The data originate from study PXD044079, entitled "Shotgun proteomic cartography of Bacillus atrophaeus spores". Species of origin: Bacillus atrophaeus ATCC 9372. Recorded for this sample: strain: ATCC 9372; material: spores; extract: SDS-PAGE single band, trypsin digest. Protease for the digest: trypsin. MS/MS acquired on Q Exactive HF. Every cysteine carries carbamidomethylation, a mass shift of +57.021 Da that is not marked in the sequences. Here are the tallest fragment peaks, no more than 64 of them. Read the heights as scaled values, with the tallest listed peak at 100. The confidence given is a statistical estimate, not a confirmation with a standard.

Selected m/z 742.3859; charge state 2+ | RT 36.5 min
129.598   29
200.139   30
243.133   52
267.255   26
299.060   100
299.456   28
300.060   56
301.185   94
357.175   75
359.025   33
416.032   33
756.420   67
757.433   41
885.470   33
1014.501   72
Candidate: IENIEEPKTEPGK
Conf.: almost certain
PTMs: none
Bonds covered: 6 of 12
Protein match: Acetoin reductase/2,3-butanediol dehydrogenase (BATR1942_00630, A0ABM5LTJ7)
Protein's organism: Bacillus atrophaeus
Neutral mass: 1482.757 Da
Residues whose order the peaks leave open: I1-E2, P7-E10, P11-K13
Labelled peaks: 243.133 [b2] | 301.185 [y3] | 357.175 [b3] | 756.420 [y7] | 885.470 [y8] | 1014.501 [y9]